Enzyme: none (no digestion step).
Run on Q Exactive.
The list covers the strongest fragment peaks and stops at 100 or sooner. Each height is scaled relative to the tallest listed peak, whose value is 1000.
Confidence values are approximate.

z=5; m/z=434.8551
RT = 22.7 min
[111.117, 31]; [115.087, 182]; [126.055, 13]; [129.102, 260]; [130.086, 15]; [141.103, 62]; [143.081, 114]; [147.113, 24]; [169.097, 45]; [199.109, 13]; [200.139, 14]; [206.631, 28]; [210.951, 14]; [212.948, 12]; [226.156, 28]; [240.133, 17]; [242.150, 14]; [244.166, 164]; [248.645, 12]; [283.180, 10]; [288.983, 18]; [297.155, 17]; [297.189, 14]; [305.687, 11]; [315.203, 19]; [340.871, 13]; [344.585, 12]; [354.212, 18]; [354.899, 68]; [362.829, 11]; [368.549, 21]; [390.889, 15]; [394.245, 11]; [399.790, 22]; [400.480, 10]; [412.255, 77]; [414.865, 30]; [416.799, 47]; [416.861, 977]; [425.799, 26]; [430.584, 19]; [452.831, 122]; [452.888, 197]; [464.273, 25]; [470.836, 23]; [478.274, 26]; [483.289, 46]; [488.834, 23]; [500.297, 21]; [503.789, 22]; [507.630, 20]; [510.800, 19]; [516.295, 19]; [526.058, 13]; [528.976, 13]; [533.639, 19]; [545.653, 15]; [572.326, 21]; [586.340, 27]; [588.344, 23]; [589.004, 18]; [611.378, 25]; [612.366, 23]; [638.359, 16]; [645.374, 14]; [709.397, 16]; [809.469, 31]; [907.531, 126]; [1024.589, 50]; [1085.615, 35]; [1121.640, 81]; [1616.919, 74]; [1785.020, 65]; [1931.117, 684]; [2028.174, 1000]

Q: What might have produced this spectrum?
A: AAPPAKGQKGQKTPAQKAPAPK
Posterior probability: 99%
Alternatives: none

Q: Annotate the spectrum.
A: {"y1": 147.113, "y2": 244.166, "y3": 315.203, "y4": 412.255, "y4++": 206.631, "y5": 483.289, "y5++": 242.150, "y9": 907.531, "y16+++": 545.653, "y17+++": 588.344, "y19": 1931.117, "y20": 2028.174, "b2": 143.081, "b3": 240.133, "y1-H2O": 129.102, "y1-NH3": 130.086, "y2-H2O": 226.156, "y3-H2O": 297.189, "y4-H2O": 394.245, "y16-H2O": 1616.919, "a2": 115.087, "int(AP-CO)": 141.103, "int(AP)": 169.097, "int(TP)": 199.109, "int(AK)": 200.139, "int(PAQ)": 297.155, "int(PAKG)": 354.212}

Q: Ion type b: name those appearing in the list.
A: b2 and b3.

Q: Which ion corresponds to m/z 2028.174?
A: Ion: y20. m/z: 2028.174. Corresponds to the last 20 residues (PPAKGQKGQKTPAQKAPAPK), charge 1+.

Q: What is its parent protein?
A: Large ribosomal subunit protein eL14 (Rpl14, Q9CR57), residues 190 to 211 (shared; other genes: 1).